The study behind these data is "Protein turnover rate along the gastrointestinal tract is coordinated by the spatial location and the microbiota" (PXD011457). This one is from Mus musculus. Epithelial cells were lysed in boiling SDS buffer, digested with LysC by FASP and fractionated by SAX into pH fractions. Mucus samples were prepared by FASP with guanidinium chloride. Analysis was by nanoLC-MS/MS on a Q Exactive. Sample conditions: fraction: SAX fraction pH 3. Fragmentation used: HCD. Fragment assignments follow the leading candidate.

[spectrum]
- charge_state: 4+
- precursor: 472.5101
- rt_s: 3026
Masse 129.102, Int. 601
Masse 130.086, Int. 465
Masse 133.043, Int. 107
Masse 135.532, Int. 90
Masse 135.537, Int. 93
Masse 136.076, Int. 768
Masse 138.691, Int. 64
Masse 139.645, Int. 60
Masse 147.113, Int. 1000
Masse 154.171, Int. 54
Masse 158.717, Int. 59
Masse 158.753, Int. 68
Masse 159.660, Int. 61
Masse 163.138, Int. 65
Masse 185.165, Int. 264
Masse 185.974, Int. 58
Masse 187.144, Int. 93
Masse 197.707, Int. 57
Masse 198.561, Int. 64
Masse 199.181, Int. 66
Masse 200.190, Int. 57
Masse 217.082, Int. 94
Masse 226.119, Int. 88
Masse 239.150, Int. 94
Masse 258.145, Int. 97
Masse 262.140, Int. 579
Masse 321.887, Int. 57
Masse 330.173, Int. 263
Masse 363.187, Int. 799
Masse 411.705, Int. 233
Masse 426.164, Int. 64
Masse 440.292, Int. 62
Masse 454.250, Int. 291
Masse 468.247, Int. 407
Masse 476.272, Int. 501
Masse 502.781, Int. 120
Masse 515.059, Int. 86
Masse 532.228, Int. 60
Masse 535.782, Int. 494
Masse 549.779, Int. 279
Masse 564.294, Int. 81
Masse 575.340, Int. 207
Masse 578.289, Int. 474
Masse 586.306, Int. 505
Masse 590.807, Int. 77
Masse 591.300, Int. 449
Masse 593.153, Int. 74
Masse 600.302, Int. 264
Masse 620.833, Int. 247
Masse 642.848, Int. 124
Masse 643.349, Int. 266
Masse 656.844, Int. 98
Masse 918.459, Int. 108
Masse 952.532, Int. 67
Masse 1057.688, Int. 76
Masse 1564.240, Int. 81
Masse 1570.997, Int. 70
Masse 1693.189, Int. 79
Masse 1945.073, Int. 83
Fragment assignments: y1 = 147.11, y2 = 262.14, y3 = 363.19, y4 = 476.27, y5 = 575.34, y8 = 952.53, b5++ = 330.17, b6++ = 411.71, b7++ = 468.25, b8++ = 549.78, b9++ = 600.30, b10++ = 656.84, y1-H2O = 129.10, y1-NH3 = 130.09, b2-NH3 = 239.15, b7-NH3 = 918.46, b9-H2O++ = 591.30, int. TD = 217.08, Imm-C(cam) = 133.04, Imm-Y = 136.08
Plausible peptides:
1. VRC(cam)SRYLYTLVITDK (almost certain, 99%)
Molecular formula: C84H139N23O24S | Calculated monoisotopic mass: 1886.0084 Da | Precursor mass error: +1.5 ppm | Backbone bonds with an ion: 10 of 14 | Protein: Large ribosomal subunit protein eL38 (Rpl38, Q9JJI8) | Precursor neutral mass: 1886.011 Da | Order not shown by the fragments: V1-R5